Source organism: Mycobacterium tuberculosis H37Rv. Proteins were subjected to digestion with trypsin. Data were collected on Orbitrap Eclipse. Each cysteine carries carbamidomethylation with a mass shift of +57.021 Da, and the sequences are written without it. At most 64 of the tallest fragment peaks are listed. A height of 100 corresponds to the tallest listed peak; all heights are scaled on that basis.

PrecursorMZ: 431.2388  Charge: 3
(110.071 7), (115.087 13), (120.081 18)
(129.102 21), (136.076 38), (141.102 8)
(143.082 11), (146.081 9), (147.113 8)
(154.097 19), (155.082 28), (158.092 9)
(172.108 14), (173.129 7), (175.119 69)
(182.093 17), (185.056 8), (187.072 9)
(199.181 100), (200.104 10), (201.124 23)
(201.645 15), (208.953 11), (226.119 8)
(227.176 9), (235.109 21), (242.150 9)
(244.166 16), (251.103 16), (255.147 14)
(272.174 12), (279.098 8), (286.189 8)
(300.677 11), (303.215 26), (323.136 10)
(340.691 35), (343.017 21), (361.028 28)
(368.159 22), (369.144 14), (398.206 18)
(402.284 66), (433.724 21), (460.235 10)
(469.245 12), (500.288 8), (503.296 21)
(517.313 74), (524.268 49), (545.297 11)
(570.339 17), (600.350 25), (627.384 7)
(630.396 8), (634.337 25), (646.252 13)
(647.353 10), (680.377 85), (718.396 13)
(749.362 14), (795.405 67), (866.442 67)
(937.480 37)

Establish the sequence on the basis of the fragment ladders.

With m/z 431.2388 and charge 3+, the precursor has a neutral mass of 1290.695 Da.

y ions, from the C-terminus, starting at water plus a proton (19.018):
y1 175.119: +156.101 = R
y2 303.215: +128.096 = K
y3 402.284: +99.069 = V
y4 517.313: +115.029 = D
y5 680.377: +163.064 = Y
y6 795.405: +115.028 = D
y7 866.442: +71.037 = A
y8 937.480: +71.038 = A
Final y -> MH+: 354.22 = an open gap

Result: [gap 354.22]AADYDVKR, incomplete where a mass is shown.

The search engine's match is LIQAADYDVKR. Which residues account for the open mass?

354.22 = LIQ (calculated 354.227)
The peptide's calculated mass is 1290.693 Da.

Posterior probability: 0.99
Fragment ions: 115.087 -> AA-CO internal, 136.076 -> imm Y, 143.082 -> AA internal, 158.092 -> y1-NH3, 172.108 -> QA-CO internal, 175.119 -> y1, 187.072 -> AD internal, 199.181 -> a2, 200.104 -> QA internal, 201.645 -> y3++, 227.176 -> b2, 242.150 -> IQ internal, 251.103 -> DY-CO internal, 279.098 -> DY internal, 286.189 -> y2-NH3, 303.215 -> y2, 340.691 -> y5++, 398.206 -> y6++, 402.284 -> y3, 433.724 -> y7++, 460.235 -> y8-H2O++, 469.245 -> y8++, 500.288 -> y4-NH3, 517.313 -> y4, 524.268 -> y9-H2O++, 680.377 -> y5, 795.405 -> y6, 866.442 -> y7, 937.480 -> y8